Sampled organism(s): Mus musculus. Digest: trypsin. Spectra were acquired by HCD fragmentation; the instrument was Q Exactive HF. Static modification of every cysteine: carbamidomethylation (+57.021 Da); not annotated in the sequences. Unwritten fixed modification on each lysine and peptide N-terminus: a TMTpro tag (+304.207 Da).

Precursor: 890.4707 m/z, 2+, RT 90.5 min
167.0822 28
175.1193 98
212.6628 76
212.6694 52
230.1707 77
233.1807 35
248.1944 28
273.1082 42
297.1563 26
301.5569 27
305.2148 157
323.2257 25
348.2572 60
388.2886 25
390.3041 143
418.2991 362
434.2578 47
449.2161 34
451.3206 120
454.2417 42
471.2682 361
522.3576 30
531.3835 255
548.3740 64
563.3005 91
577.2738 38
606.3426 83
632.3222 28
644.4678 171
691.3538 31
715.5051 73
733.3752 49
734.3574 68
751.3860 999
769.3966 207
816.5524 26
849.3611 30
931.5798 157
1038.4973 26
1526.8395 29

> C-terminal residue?
Arginine (R).

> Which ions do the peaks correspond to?
| m/z | ion |
|---|---|
| 175.1193 | y1 |
| 471.2682 | y4 |
| 849.3611 | y8 |
| 418.2991 | b1 |
| 531.3835 | b2 |
| 644.4678 | b3 |
| 715.5051 | b4 |
| 816.5524 | b5 |
| 931.5798 | b6 |
| 454.2417 | y4-NH3 |
| 751.3860 | y8-H3PO4 |
| 1038.4973 | y11-H3PO4 |
| 390.3041 | a1 |
| 297.1563 | int(PAQ) |
| 305.2148 | tag ion |

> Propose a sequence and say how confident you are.
LLLATDPGGS(ph)PAQR (prob. 0.99)